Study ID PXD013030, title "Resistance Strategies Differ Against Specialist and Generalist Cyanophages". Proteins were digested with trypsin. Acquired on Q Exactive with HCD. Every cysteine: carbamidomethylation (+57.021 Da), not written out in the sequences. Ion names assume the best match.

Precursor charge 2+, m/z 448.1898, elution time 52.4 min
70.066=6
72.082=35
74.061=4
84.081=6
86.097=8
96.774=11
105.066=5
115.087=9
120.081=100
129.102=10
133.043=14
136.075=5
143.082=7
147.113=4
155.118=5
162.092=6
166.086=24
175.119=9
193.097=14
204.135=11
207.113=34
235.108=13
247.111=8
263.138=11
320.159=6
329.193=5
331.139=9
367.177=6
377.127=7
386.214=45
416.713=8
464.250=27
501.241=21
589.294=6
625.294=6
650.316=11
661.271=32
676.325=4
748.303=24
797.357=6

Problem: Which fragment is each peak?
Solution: 120.081 [F immonium] | 386.214 [y4] | 207.113 [a2] | 661.271 [y6] | 748.303 [y7] | 501.241 [y5] | 133.043 [C(cam) immonium] | 235.108 [b2] | 331.139 [y6++] | 175.119 [y1] | 377.127 [b3-H2O] | 70.066 [P immonium] | 329.193 [y3]

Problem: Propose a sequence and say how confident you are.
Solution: FSCDGPGR (99%)